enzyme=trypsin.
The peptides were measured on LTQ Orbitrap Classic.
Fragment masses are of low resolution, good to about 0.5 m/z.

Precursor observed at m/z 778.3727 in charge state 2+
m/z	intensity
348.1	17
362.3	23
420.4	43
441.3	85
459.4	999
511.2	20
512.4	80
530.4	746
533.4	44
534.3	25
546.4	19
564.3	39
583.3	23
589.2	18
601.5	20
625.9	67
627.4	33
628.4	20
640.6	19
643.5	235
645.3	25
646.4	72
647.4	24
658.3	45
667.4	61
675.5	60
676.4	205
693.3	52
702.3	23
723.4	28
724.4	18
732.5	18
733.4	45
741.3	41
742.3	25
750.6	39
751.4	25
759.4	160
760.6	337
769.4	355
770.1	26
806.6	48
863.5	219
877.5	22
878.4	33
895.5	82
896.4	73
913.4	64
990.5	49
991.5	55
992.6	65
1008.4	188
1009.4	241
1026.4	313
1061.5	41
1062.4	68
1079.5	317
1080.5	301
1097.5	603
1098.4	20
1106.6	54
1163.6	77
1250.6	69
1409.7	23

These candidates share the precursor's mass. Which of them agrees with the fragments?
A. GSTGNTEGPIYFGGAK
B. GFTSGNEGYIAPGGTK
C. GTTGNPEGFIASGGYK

Best fit: B
The matched b and y ions number 3 for A, 19 for B and 2 for C.

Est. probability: 0.99
What each peak is: y4 at 362.3 | y5-H2O at 441.3 | y5 at 459.4 | y6-H2O at 512.4 | y6 at 530.4 | b6 at 564.3 | y13^2 at 625.9 | y7 at 643.5 | y14^2 or b7-NH3 at 676.4 | b7 at 693.3 | b8-NH3 at 733.4 | p-H2O^2 at 769.4 | y8 at 806.6 | y9 at 863.5 | b9 at 913.4 | y10 at 992.6 | b10-H2O at 1008.4 | b10-NH3 at 1009.4 | b10 at 1026.4 | b11-H2O at 1079.5 | b11 at 1097.5 | b11+i at 1098.4 | y11 at 1106.6 | y12 at 1163.6 | y13 at 1250.6 | b15 at 1409.7